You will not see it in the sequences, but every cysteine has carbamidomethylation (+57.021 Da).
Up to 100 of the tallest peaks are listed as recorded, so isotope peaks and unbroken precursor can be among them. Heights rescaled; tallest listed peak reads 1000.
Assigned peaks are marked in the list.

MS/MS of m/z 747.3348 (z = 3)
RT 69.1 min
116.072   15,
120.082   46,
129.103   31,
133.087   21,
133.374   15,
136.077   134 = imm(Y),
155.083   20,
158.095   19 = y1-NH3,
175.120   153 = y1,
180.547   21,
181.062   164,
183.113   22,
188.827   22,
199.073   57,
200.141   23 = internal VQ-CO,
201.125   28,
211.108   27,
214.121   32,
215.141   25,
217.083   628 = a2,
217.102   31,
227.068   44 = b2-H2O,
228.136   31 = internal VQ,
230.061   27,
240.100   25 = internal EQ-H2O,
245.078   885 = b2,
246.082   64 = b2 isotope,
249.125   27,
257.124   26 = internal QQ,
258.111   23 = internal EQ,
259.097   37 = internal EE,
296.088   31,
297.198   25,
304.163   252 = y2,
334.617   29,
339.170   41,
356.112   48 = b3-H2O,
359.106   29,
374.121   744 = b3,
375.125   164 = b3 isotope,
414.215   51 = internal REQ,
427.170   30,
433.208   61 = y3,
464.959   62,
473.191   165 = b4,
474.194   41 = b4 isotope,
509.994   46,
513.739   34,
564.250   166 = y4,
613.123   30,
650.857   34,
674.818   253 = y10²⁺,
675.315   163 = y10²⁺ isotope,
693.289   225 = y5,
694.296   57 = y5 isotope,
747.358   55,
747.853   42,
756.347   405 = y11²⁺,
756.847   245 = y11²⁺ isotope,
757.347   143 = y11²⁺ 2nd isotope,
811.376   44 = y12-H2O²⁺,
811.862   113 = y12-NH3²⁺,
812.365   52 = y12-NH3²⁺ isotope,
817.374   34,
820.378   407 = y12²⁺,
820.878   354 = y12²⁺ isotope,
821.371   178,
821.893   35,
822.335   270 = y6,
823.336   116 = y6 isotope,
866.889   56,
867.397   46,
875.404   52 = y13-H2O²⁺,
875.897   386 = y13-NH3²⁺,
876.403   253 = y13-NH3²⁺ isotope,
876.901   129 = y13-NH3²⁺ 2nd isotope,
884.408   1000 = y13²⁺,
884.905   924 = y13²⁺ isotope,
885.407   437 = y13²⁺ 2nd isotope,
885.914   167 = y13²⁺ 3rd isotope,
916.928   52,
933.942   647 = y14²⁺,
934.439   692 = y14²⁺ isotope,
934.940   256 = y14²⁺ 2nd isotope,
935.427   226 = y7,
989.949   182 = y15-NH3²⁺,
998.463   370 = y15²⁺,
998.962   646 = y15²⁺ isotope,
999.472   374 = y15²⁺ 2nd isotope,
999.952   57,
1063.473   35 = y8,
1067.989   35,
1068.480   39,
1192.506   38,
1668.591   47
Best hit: DEEVQQYREQLEEMEER [0.99]
Formula: C91H142N26O38S
Calculated monoisotopic mass: 2238.9699 Da
Protein: Syncoilin (SYNC, Q9H7C4)
Position in protein: 404-420
Protein's organism: Homo sapiens
Order not shown by the fragments: D1-E2, R8-E9

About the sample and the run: The biological source of the sample is Homo sapiens. The sample was digested using trypsin. The fragments were produced by HCD.